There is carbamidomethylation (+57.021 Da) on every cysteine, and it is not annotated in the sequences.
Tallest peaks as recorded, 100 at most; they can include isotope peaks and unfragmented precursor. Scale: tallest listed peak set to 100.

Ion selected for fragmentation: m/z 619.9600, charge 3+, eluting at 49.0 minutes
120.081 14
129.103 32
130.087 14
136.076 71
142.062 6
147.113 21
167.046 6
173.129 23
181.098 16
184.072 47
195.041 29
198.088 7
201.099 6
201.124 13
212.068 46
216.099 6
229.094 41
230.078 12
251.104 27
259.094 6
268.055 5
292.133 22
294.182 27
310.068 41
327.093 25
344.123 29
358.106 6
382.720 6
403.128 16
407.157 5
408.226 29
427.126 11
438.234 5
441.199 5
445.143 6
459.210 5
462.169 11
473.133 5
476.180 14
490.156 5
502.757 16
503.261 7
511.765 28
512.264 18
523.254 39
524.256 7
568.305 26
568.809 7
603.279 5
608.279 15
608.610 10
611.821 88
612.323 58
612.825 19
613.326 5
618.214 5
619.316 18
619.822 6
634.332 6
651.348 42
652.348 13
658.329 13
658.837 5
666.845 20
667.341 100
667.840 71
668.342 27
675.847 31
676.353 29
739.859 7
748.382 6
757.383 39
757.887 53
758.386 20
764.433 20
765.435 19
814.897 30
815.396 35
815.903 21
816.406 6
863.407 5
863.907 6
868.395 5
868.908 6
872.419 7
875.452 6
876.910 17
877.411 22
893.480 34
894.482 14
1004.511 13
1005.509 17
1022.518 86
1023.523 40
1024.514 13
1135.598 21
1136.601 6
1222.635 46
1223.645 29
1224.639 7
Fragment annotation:
| m/z | ion |
|---|---|
| 147.113 | y1+ |
| 294.182 | y2+ |
| 408.226 | y3+ |
| 523.254 | y4+ |
| 651.348 | y5+ |
| 764.433 | y6+ |
| 382.720 | y6++ |
| 893.480 | y7+ |
| 1022.518 | y8+ |
| 511.765 | y8++ |
| 1135.598 | y9+ |
| 568.305 | y9++ |
| 1222.635 | y10+ |
| 611.821 | y10++ |
| 675.847 | y11++ |
| 757.383 | y12++ |
| 814.897 | y13++ |
| 229.094 | b2+ |
| 344.123 | b3+ |
| 129.103 | y1-H2O+ |
| 130.087 | y1-NH3+ |
| 438.234 | y7-H2O++ |
| 1004.511 | y8-H2O+ |
| 502.757 | y8-H2O++ |
| 666.845 | y11-H2O++ |
| 667.341 | y11-NH3++ |
| 748.382 | y12-H2O++ |
| 863.407 | y14-NH3++ |
| 212.068 | b2-NH3+ |
| 327.093 | b3-NH3+ |
| 490.156 | b4-NH3+ |
| 618.214 | b5-NH3+ |
| 201.099 | a2+ |
| 173.129 | internal-SI-CO |
| 198.088 | internal-QS-H2O |
| 201.124 | internal-SI |
| 216.099 | internal-QS |
| 230.078 | internal-ND |
| 259.094 | internal-EE |
| 292.133 | internal-YQ |
| 407.157 | internal-DYQ |
| 459.210 | internal-SIEE |
| 120.081 | immonium F |
| 136.076 | immonium Y |
| 503.261 | y8-H2O++ M+1 |
| 512.264 | y8++ M+1 |
| 524.256 | y4+ M+1 |
| 568.809 | y9++ M+1 |
| 612.323 | y10++ M+1 |
| 612.825 | y10++ M+2 |
| 613.326 | y10++ M+3 |
| 652.348 | y5+ M+1 |
| 667.840 | y11-NH3++ M+1 |
| 668.342 | y11-NH3++ M+2 |
| 676.353 | y11++ M+1 |
| 757.887 | y12++ M+1 |
| 758.386 | y12++ M+2 |
| 765.435 | y6+ M+1 |
| 815.396 | y13++ M+1 |
| 815.903 | y13++ M+2 |
| 816.406 | y13++ M+3 |
| 863.907 | y14-NH3++ M+1 |
| 894.482 | y7+ M+1 |
| 1005.509 | y8-H2O+ M+1 |
| 1023.523 | y8+ M+1 |
| 1136.601 | y9+ M+1 |
| 1223.645 | y10+ M+1 |
| 1224.639 | y10+ M+2 |
Call: NNDYQSIEELKDNFK via the M+1 peak
Assignment confidence: 90%
Other contenders: nothing close
Mods: none
Molecular formula: C80H121N21O30
Monoisotopic mass: 1855.8588 Da
Matched intensity: 81%
Cleavages seen: 13 of 14
Source protein: Bromodomain-containing protein 7 (BRD7, Q9NPI1)
Taxon: Homo sapiens
Residues whose order the peaks leave open: none

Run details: The material is from Homo sapiens. Peptides were produced with trypsin as the protease. Fragmentation = HCD.